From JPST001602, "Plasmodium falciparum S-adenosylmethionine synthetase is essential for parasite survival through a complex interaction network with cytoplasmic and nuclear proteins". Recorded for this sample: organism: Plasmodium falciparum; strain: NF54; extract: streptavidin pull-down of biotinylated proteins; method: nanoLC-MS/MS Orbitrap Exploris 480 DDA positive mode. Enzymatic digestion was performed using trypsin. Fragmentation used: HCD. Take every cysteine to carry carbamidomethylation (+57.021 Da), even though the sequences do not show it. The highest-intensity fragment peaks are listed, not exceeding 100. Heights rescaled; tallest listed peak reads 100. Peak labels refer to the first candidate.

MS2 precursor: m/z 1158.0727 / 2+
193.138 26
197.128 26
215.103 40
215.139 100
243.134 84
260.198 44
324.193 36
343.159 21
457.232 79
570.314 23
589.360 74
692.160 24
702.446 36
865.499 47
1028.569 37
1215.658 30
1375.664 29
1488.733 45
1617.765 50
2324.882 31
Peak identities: {"260.198": "y2 +LK", "589.360": "y5 +SEI", "702.446": "y6 +L", "865.499": "y7 +Y", "1028.569": "y8 +Y", "1488.733": "y11 +NCW", "1617.765": "y12 +E", "243.134": "b2 +EI", "457.232": "b4 +VD", "570.314": "b5 +L", "324.193": "b3-H2O", "215.139": "a2", "215.103": "internal-VD"}
Best hit: EIVDLQENCWYYLSEILK
Conf.: very strong
Modifications: only the fixed ones
Elemental formula: C106H159N23O33S
Precursor mass error: +5.1 ppm
Intensity explained: 79%
Cleavages seen: 10 of 17
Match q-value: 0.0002
Measured neutral mass: 2314.131 Da
Residues the ladder does not order: E1-I2, V3-D4, N8-W10, S14-I16, L17-K18